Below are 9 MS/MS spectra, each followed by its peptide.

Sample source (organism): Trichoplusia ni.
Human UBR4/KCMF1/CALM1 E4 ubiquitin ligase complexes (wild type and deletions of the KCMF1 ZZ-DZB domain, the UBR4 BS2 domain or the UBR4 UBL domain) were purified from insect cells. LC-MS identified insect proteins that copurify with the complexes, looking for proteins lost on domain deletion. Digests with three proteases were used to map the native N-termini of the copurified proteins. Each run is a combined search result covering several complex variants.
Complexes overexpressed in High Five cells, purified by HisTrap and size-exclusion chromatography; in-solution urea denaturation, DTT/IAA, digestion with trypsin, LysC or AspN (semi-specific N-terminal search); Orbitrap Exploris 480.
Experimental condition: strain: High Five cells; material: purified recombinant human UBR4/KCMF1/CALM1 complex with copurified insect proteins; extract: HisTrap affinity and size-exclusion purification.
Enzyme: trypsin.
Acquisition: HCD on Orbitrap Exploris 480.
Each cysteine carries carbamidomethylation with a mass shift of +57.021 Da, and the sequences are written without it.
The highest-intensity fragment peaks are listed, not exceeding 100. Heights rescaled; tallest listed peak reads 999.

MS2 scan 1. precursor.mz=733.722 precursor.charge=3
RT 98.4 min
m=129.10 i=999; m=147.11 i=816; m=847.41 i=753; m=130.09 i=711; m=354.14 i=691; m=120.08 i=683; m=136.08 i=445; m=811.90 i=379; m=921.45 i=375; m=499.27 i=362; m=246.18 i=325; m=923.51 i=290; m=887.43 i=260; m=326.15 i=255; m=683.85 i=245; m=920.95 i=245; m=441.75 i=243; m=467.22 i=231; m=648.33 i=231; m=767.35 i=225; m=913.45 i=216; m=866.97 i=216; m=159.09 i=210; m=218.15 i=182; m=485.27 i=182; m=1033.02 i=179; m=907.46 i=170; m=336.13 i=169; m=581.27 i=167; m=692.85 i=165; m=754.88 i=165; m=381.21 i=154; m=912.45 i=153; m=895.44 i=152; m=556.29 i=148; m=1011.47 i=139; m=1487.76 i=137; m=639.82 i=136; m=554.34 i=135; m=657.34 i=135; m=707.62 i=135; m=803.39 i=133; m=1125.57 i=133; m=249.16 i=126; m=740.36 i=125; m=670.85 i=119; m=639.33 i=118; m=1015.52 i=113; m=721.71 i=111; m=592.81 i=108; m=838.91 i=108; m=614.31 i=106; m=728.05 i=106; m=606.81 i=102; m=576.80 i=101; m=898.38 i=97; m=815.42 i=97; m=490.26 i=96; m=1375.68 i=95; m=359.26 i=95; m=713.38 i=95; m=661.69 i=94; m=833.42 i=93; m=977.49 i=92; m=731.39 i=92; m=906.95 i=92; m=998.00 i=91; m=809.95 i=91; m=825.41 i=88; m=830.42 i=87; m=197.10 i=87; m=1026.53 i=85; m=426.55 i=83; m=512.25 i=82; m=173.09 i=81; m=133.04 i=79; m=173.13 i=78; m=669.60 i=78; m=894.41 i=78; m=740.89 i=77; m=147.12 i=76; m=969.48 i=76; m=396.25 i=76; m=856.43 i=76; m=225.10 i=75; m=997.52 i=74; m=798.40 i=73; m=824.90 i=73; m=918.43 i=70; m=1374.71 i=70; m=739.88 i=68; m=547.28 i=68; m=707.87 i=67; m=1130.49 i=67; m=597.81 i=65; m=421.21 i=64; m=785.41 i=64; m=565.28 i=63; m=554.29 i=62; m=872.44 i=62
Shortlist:
1. (ac)-SSHLNWMIIRNNNAFLVK | near certain
Elemental formula: C99H155N29O26S
Taxon: Trichoplusia ni
Order not shown by the fragments: S1-S2, I9-N12
Matched peaks: 120.08 = imm(F), 129.10 = y1-18, 130.09 = y1-17, 147.11 = y1, 159.09 = imm(W), 197.10 = internal SH-28, 225.10 = internal SH, 246.18 = y2, 326.15 = a3, 336.13 = b3-18, 354.14 = b3, 359.26 = y3, 467.22 = b4, 581.27 = b5, 661.69 = y16^3+, 728.05 = parent-17^3+, 754.88 = b12^2+, 767.35 = b6, 803.39 = b13-17^2+, 809.95 = y13^2+, 811.90 = b13^2+, 838.91 = b14-17^2+, 847.41 = b14^2+, 866.97 = y14^2+, 898.38 = b7, 920.95 = b15^2+, 921.45 = b15^2+ iso1, 923.51 = y15^2+, 977.49 = b16^2+, 1011.47 = b8

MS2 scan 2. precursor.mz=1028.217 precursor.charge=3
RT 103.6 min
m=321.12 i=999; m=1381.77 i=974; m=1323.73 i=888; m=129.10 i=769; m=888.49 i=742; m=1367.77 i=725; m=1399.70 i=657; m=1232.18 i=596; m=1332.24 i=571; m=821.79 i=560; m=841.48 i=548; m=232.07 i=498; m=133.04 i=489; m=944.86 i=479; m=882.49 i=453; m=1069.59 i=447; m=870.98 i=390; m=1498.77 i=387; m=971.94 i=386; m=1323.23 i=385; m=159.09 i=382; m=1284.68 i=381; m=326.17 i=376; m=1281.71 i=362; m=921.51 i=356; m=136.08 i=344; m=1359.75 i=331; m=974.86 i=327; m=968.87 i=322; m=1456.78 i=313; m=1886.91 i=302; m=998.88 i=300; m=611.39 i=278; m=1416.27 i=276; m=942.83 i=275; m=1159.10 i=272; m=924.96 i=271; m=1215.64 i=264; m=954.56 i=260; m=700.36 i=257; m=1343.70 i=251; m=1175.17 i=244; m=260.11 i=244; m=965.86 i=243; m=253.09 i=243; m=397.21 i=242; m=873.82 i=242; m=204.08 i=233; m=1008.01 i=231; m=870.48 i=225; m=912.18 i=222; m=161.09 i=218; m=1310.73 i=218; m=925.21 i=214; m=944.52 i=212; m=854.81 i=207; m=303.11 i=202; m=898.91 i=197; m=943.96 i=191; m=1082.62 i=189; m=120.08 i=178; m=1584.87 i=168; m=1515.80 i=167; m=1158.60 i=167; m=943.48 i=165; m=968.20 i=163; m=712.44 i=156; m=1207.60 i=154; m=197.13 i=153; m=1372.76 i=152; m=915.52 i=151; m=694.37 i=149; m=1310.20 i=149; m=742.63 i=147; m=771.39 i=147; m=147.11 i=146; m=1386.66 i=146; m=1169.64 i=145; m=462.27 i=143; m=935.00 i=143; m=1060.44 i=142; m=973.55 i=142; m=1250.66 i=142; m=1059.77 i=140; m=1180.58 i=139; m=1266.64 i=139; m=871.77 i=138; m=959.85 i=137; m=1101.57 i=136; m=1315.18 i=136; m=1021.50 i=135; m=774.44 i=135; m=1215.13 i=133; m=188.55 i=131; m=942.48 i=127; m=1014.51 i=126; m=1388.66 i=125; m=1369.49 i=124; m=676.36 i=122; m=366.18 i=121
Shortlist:
1. LRELVTELQSDDVKLELRPLDVTVCAA | near certain
Elemental formula: C133H228N36O45S
Taxon: Trichoplusia ni
Order not shown by the fragments: L1-V5, P19-D21
Matched peaks: 133.04 = imm(C(cam)), 161.09 = y2, 303.11 = y3-18, 321.12 = y3, 326.17 = internal PLD, 611.39 = b5, 700.36 = b12^2+, 712.44 = b6, 841.48 = b7, 870.48 = b15^2+, 870.98 = b15^2+ iso1, 935.00 = b16^2+, 954.56 = b8, 1069.59 = b18^2+, 1082.62 = b9, 1101.57 = y10, 1169.64 = b10, 1232.18 = b21^2+, 1281.71 = b22^2+, 1284.68 = b11, 1323.23 = b23-18^2+, 1323.73 = b23-17^2+, 1332.24 = b23^2+, 1343.70 = y12, 1372.76 = b24-18^2+, 1381.77 = b24^2+, 1399.70 = b12, 1456.78 = y13, 1498.77 = b13, 1584.87 = y14

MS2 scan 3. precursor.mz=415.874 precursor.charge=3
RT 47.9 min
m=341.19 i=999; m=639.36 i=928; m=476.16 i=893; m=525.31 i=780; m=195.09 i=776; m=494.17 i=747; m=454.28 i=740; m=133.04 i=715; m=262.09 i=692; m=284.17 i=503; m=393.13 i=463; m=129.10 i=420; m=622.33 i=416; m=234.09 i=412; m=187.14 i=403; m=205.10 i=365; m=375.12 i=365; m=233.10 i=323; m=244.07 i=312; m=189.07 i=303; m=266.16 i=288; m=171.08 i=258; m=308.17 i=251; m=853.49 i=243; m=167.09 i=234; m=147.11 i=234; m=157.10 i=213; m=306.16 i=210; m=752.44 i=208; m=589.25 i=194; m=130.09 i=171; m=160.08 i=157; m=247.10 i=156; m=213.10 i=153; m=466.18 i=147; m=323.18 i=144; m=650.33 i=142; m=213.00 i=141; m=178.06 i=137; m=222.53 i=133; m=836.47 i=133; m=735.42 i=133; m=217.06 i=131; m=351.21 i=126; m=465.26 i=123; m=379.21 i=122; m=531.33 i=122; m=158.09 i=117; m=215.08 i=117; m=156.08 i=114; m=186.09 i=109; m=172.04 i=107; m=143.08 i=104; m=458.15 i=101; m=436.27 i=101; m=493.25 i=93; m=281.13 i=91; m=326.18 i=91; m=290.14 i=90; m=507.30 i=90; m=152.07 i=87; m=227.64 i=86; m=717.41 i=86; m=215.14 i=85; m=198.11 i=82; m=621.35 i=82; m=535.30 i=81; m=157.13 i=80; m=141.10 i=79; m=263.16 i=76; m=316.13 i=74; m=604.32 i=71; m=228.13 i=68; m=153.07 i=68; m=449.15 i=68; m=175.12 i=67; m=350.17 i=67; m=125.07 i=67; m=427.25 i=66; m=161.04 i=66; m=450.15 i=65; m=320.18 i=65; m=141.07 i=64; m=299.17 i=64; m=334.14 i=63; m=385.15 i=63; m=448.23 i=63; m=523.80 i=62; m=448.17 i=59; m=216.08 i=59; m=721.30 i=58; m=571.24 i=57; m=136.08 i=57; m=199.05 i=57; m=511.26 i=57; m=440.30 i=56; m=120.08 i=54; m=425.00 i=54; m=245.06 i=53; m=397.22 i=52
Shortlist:
1. CTMTINALGHK | near certain
Elemental formula: C51H88N16O16S2
Taxon: Trichoplusia ni
Order not shown by the fragments: C1-T2
Matched peaks: 129.10 = y1-18, 130.09 = y1-17, 133.04 = a1, 147.11 = y1, 158.09 = internal NA-28, 167.09 = internal GH-28, 186.09 = internal NA, 187.14 = internal TI-28, 195.09 = internal GH, 205.10 = internal TM-28, 215.08 = internal TM-18, 215.14 = internal TI, 227.64 = y4^2+, 228.13 = internal IN, 233.10 = internal TM, 234.09 = a2, 244.07 = b2-18, 262.09 = b2, 263.16 = y5^2+, 266.16 = y2-18, 284.17 = y2, 299.17 = internal INA, 308.17 = internal LGH, 316.13 = internal TMT-18, 320.18 = y6^2+, 323.18 = y3-18, 334.14 = internal TMT, 341.19 = y3, 375.12 = b3-18, 379.21 = internal ALGH, 393.13 = b3, 427.25 = y8^2+, 436.27 = y4-18, 454.28 = y4, 466.18 = a4, 476.16 = b4-18, 494.17 = b4, 525.31 = y5, 589.25 = b5-18, 622.33 = y6-17, 639.36 = y6, 721.30 = b6, 735.42 = y7-17, 752.44 = y7, 836.47 = y8-17, 853.49 = y8

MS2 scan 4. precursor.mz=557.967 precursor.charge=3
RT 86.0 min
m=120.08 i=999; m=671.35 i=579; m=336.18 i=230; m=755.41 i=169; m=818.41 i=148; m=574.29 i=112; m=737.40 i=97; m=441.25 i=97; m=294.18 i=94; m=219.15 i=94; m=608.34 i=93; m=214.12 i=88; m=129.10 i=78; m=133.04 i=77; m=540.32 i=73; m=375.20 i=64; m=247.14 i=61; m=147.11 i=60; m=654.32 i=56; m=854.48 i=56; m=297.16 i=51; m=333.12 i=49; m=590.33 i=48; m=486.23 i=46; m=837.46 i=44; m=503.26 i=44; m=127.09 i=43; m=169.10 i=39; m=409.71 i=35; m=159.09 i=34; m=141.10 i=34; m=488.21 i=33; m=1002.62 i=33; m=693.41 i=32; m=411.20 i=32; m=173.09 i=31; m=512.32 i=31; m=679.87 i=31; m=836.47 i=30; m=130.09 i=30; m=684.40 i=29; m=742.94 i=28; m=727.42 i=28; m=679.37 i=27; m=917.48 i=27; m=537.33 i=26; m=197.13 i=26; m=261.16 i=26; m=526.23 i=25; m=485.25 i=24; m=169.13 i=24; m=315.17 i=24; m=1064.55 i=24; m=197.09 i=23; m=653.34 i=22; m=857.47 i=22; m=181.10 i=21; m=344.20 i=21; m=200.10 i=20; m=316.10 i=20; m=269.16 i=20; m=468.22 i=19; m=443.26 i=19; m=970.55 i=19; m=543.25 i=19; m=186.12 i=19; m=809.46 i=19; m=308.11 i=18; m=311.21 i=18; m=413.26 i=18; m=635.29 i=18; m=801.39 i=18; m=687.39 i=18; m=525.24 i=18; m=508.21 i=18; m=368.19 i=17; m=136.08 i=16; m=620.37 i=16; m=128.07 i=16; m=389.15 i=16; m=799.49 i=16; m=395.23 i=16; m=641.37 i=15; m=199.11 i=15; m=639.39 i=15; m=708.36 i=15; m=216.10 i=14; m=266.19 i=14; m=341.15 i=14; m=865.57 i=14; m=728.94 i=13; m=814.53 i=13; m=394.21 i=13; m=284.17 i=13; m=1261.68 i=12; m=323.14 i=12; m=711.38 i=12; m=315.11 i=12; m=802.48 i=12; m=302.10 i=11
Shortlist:
1. VNTPPVFVFPAQNNK | near certain
Elemental formula: C78H118N20O21
Taxon: Trichoplusia ni
Order not shown by the fragments: V1-N2, P4-V6
Matched peaks: 120.08 = imm(F), 129.10 = y1-18, 130.09 = y1-17, 141.10 = internal PA-28, 147.11 = y1, 169.10 = internal PA, 169.13 = internal PV-28, 181.10 = internal TP-18, 186.12 = a2, 197.09 = b2-17, 197.13 = internal PV, 199.11 = internal TP, 200.10 = internal AQ, 214.12 = b2, 216.10 = internal NT, 219.15 = internal VF-28, 247.14 = internal VF, 261.16 = y2, 294.18 = internal PPV, 297.16 = b3-18, 315.17 = b3, 336.18 = y6^2+, 344.20 = internal PVF, 375.20 = y3, 394.21 = b4-18, 395.23 = internal TPPV, 409.71 = y7^2+, 411.20 = internal PAQN, 441.25 = internal PPVF, 485.25 = y4-18, 486.23 = y4-17, 503.26 = y4, 525.24 = internal PAQNN, 540.32 = internal PPVFV, 574.29 = y5, 590.33 = b6-18, 608.34 = b6, 654.32 = y6-17, 671.35 = y6, 679.37 = y12^2+, 679.87 = y12^2+ iso1, 687.39 = internal PPVFVF, 727.42 = a7, 737.40 = b7-18, 755.41 = b7, 801.39 = y7-17, 818.41 = y7, 836.47 = b8-18, 837.46 = b8-17, 854.48 = b8, 917.48 = y8, 1064.55 = y9

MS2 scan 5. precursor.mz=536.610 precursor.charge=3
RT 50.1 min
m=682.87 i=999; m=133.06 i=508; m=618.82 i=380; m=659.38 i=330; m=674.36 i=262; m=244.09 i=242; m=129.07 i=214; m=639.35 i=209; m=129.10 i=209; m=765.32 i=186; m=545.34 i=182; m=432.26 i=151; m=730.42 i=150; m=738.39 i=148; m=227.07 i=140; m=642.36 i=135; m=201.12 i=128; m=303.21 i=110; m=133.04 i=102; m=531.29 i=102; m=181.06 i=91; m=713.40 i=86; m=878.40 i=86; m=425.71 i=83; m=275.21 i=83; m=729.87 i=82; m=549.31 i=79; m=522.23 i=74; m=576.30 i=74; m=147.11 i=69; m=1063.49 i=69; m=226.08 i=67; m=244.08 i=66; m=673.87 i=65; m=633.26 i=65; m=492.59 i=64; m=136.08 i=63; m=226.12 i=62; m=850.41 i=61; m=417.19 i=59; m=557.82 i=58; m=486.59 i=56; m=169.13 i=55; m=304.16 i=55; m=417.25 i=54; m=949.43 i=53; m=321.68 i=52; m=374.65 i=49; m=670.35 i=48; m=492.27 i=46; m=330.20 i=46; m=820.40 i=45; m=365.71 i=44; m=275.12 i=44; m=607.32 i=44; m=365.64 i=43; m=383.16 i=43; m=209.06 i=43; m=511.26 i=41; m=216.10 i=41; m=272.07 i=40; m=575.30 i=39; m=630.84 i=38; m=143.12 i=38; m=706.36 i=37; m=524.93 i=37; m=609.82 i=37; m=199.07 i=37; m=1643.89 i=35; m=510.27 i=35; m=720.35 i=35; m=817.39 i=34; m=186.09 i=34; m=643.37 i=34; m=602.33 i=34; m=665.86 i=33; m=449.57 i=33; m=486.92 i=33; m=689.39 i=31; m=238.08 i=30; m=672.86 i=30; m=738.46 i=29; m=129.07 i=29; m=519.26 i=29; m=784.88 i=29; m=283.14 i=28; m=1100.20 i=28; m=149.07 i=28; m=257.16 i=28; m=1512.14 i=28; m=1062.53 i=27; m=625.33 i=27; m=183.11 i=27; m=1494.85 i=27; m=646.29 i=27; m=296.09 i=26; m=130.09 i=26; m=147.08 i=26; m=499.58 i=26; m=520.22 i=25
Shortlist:
1. DQSYRDLANLERK | near certain
Elemental formula: C67H110N22O24
Taxon: Trichoplusia ni
Order not shown by the fragments: D1-Q2, R5-D6
Matched peaks: 129.10 = y1-18, 130.09 = y1-17, 136.08 = imm(Y), 147.11 = y1, 186.09 = internal AN, 216.10 = a2, 226.08 = b2-18, 227.07 = b2-17, 244.09 = b2, 303.21 = y2, 321.68 = y5-17^2+, 330.20 = y5^2+, 365.71 = y6^2+, 374.65 = b6-17^2+, 383.16 = b6^2+, 432.26 = y3, 522.23 = internal SYRD, 545.34 = y4, 549.31 = y9-17^2+, 557.82 = y9^2+, 630.84 = y10-17^2+, 633.26 = b5-17, 639.35 = y10^2+, 642.36 = y5-17, 659.38 = y5, 673.87 = y11-18^2+, 674.36 = y11-17^2+, 682.87 = y11^2+, 713.40 = y6-17, 730.42 = y6, 738.39 = y12-17^2+, 765.32 = b6, 850.41 = a7, 878.40 = b7, 949.43 = b8, 1063.49 = b9

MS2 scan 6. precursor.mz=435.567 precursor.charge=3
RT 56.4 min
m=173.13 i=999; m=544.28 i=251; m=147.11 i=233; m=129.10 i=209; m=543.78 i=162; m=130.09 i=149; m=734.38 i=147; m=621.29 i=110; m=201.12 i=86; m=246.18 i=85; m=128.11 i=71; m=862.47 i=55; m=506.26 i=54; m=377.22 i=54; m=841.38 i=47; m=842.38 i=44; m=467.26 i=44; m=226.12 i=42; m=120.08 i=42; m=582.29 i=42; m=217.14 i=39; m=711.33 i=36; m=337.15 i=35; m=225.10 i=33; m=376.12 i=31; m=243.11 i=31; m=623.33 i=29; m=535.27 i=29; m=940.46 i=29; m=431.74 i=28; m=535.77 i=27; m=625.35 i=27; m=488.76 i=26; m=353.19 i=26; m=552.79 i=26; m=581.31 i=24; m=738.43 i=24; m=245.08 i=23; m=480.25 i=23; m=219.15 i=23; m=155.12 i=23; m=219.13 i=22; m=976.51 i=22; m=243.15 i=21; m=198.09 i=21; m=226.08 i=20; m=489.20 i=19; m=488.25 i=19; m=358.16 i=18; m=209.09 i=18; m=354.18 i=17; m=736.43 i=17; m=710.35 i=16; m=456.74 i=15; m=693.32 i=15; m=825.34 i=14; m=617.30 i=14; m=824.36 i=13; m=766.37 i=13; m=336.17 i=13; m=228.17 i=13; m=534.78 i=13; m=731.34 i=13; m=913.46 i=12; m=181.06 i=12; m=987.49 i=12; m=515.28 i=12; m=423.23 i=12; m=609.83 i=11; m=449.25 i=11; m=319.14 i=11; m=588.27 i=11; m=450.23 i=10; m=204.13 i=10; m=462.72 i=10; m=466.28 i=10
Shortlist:
1. SIQNKLDEMVK | near certain
Elemental formula: C55H97N15O19S
Taxon: Trichoplusia ni
Order not shown by the fragments: S1-I2
Matched peaks: 129.10 = y1-18, 130.09 = y1-17, 147.11 = y1, 173.13 = a2, 201.12 = b2, 228.17 = y2-18, 243.11 = internal QN, 243.15 = internal NK, 245.08 = internal DE, 246.18 = y2, 358.16 = internal LDE, 376.12 = internal DEM, 377.22 = y3, 423.23 = y7-17^2+, 431.74 = y7^2+, 480.25 = y8-17^2+, 488.25 = y4-18, 488.76 = y8^2+, 489.20 = internal LDEM, 506.26 = y4, 543.78 = y9-18^2+, 544.28 = y9-17^2+, 552.79 = y9^2+, 621.29 = y5, 734.38 = y6, 862.47 = y7, 976.51 = y8

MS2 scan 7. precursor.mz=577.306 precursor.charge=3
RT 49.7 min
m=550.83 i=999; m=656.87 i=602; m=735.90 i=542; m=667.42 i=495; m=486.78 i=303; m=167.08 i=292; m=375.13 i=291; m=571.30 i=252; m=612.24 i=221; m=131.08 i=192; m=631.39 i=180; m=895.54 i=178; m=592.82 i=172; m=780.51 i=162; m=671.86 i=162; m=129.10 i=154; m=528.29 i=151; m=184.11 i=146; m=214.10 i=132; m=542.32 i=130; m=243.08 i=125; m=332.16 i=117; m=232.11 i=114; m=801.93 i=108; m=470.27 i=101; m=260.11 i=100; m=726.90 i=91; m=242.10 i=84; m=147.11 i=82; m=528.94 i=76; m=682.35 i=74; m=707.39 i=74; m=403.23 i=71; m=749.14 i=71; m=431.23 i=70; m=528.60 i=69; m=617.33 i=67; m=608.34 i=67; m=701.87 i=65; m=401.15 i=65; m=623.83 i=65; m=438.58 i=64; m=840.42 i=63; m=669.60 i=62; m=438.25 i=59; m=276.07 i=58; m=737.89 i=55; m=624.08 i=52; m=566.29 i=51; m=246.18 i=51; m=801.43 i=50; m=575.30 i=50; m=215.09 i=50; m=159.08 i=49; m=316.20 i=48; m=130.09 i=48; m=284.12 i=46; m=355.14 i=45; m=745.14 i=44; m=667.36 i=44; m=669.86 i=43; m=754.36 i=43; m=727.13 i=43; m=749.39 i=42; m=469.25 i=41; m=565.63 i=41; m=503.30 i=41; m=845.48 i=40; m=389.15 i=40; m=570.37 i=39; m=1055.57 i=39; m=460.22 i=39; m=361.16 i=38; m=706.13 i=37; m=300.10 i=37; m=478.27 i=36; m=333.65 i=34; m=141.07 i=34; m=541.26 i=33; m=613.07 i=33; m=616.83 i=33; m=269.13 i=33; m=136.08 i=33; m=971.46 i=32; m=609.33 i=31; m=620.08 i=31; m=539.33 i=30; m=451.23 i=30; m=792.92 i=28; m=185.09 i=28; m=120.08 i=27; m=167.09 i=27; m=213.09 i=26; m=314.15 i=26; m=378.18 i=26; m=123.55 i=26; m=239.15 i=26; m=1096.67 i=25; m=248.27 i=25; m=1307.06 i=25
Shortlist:
1. QMGTPDVRVDTRLNK | near certain
Elemental formula: C71H124N24O24S
Taxon: Trichoplusia ni
Order not shown by the fragments: V7-R8, V9-D10, T11-L13
Matched peaks: 129.10 = y1-18, 130.09 = y1-17, 131.08 = y2^2+, 141.07 = internal GT-18, 147.11 = y1, 159.08 = internal GT, 185.09 = internal PD-28, 213.09 = internal PD, 232.11 = a2, 242.10 = b2-18, 243.08 = b2-17, 260.11 = b2, 300.10 = b3-17, 316.20 = y5^2+, 401.15 = b4-17, 470.27 = internal DVRV, 541.26 = b10-18^2+, 542.32 = y9-17^2+, 550.83 = y9^2+, 571.30 = parent-18^3+, 608.34 = y10^2+, 612.24 = b6-18, 631.39 = y5, 656.87 = y11^2+, 682.35 = internal PDVRVD, 707.39 = y12^2+, 726.90 = y13-18^2+, 735.90 = y13^2+, 801.43 = y14^2+, 845.48 = y7

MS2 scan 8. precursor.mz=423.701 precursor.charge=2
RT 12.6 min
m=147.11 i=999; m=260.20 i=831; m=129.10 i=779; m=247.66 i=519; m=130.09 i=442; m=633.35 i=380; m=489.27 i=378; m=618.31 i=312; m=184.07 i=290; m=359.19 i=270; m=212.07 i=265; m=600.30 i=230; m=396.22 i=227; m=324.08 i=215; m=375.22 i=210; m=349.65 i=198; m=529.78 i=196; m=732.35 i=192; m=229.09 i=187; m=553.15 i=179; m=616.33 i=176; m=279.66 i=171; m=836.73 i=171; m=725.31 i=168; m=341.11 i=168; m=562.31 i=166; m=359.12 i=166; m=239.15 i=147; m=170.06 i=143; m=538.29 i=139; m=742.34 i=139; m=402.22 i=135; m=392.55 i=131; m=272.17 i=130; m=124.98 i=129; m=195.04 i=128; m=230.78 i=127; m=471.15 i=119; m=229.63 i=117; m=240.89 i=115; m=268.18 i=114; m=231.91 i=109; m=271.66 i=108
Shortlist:
1. NNENDLK | near certain
Elemental formula: C33H55N11O15
Taxon: Trichoplusia ni
Order not shown by the fragments: none
Matched peaks: 129.10 = y1-18, 130.09 = y1-17, 147.11 = y1, 212.07 = b2-17, 229.09 = b2, 260.20 = y2, 341.11 = b3-17, 359.12 = internal END, 375.22 = y3, 489.27 = y4, 600.30 = y5-18, 618.31 = y5, 732.35 = y6

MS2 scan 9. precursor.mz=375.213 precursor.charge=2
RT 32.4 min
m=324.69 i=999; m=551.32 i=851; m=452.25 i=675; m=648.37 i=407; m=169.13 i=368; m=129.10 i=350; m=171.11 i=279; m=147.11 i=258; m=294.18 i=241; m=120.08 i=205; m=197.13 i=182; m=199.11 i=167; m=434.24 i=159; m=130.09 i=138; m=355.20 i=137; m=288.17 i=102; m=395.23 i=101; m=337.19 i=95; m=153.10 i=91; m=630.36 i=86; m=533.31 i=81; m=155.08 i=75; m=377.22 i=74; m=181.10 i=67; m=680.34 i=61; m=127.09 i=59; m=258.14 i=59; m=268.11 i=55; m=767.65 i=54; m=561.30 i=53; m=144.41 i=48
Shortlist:
1. TPVGTFK | near certain
Elemental formula: C35H56N8O10
Taxon: Trichoplusia ni
Order not shown by the fragments: none
Matched peaks: 120.08 = imm(F), 129.10 = y1-18, 130.09 = y1-17, 147.11 = y1, 169.13 = internal PV-28, 171.11 = a2, 181.10 = b2-18, 197.13 = internal PV, 199.11 = b2, 258.14 = internal VGT, 294.18 = y2, 324.69 = y6^2+, 337.19 = b4-18, 355.20 = b4, 377.22 = y3-18, 395.23 = y3, 434.24 = y4-18, 452.25 = y4, 533.31 = y5-18, 551.32 = y5, 630.36 = y6-18, 648.37 = y6